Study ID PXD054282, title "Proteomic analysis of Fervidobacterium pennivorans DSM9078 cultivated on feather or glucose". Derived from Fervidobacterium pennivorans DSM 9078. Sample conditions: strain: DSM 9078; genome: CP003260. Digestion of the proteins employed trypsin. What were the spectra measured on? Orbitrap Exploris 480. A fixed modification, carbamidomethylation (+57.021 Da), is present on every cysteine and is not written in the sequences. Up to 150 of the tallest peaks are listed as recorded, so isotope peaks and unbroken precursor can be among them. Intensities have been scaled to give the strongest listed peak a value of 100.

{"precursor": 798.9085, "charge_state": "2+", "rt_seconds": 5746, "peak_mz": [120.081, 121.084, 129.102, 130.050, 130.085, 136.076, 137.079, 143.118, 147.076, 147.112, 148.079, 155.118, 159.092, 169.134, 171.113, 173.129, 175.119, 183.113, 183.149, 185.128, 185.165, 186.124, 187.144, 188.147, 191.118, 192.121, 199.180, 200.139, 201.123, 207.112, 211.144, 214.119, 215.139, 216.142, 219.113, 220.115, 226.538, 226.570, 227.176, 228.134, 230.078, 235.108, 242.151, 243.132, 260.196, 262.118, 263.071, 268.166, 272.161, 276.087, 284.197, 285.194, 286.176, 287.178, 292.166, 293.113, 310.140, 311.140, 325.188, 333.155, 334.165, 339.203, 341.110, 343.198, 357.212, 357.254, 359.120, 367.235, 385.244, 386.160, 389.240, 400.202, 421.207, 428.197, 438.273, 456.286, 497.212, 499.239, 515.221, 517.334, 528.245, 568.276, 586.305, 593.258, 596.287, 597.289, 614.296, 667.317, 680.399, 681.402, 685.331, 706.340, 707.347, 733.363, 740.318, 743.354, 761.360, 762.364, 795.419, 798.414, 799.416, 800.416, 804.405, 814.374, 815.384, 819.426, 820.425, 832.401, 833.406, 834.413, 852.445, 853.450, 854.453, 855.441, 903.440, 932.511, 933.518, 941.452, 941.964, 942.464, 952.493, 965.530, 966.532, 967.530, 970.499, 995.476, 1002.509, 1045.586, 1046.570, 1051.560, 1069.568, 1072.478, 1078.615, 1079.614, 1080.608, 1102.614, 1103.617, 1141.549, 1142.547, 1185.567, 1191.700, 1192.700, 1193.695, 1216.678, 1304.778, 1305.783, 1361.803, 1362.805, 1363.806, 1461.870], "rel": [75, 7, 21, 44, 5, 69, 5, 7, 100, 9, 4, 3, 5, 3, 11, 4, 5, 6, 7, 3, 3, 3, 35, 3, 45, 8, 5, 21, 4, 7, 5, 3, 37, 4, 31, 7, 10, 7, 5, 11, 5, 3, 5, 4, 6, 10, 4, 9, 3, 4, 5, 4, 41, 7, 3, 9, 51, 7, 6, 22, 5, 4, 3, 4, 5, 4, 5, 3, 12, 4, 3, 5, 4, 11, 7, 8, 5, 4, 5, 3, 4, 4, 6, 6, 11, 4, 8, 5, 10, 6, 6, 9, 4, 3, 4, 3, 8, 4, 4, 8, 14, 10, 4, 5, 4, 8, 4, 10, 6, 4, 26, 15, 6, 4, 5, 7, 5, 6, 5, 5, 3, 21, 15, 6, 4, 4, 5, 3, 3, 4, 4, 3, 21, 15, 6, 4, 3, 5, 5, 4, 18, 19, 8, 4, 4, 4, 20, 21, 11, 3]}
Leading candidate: TIAVAPIGCSVFAYQ (very strong, 99%)
Modifications: only the fixed ones | Calculated monoisotopic mass: 1595.8018 Da | Precursor error: +0.4 ppm | Matched intensity: 49% | Bonds covered: 8 of 14 | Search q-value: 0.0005 | Species: Fervidobacterium pennivorans | Order taken from the database: T1-I2, P6-S10, F12-A13
Peak labels: 120.081 = F immonium, 121.084 = F immonium isotope, 130.050 = y1-NH3+, 136.076 = Y immonium, 137.079 = Y immonium isotope, 143.118 = internal AV-CO, 147.076 = y1+, 148.079 = y1+ isotope, 171.113 = internal AV, 183.149 = internal PI-CO, 185.128 = internal IA, 187.144 = a2+, 188.147 = a2+ isotope, 191.118 = internal FA-CO, 192.121 = internal FA-CO isotope, 207.112 = internal AY-CO, 211.144 = internal PI, 215.139 = b2+, 216.142 = b2+ isotope, 219.113 = internal FA, 220.115 = internal FA isotope, 235.108 = internal AY, 242.151 = internal AVA, 268.166 = b3-H2O+, 284.197 = internal IAV, 286.176 = b3+, 287.178 = b3+ isotope, 293.113 = y2-NH3+, 310.140 = y2+, 311.140 = y2+ isotope, 339.203 = internal AVAP, 367.235 = b4-H2O+, 385.244 = b4+, 428.197 = internal PIGC, 438.273 = b5-H2O+, 456.286 = b5+, 528.245 = y4+, 614.296 = internal PIGCSV, 952.493 = b10-H2O+, 970.499 = b10+, 1051.560 = b11-H2O+, 1069.568 = b11+